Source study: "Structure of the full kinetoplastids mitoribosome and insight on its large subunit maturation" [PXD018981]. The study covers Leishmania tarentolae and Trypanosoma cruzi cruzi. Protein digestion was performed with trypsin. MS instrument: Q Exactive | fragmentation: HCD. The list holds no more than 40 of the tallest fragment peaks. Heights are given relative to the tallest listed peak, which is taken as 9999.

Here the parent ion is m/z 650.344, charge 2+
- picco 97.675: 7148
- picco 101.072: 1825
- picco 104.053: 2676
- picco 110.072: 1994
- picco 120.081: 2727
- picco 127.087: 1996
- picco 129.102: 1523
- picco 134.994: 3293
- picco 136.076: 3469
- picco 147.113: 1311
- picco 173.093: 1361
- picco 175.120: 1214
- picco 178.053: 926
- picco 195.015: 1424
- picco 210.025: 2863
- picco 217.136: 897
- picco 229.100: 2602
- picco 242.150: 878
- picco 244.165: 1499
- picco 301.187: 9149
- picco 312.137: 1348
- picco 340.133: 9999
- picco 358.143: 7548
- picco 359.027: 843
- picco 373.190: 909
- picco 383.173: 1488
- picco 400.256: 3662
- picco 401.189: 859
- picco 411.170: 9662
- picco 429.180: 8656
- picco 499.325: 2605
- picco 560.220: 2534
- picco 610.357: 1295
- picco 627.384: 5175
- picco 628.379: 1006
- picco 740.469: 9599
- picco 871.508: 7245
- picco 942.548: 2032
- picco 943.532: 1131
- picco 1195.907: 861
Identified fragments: 147.11: y1 +K, 244.17: y2 +P, 301.19: y3 +G, 400.26: y4 +V, 499.33: y5 +V, 627.38: y6 +Q, 740.47: y7 +L, 871.51: y8 +M, 942.55: y9 +A, 358.14: b3 +C(pyrocam)LT, 429.18: b4 +A, 560.22: b5 +M, 129.10: y1-H2O, 610.36: y6-NH3, 340.13: b3-H2O, 411.17: b4-H2O, 229.10: a2, 173.09: internal TA, 242.15: internal LQ, 373.19: internal MLQ, 101.07: Q immonium, 104.05: M immonium
Best match: C(pyrocam)LTAMLQVVGPK
ID confidence: 70%
Precursor neutral mass: 1298.673 Da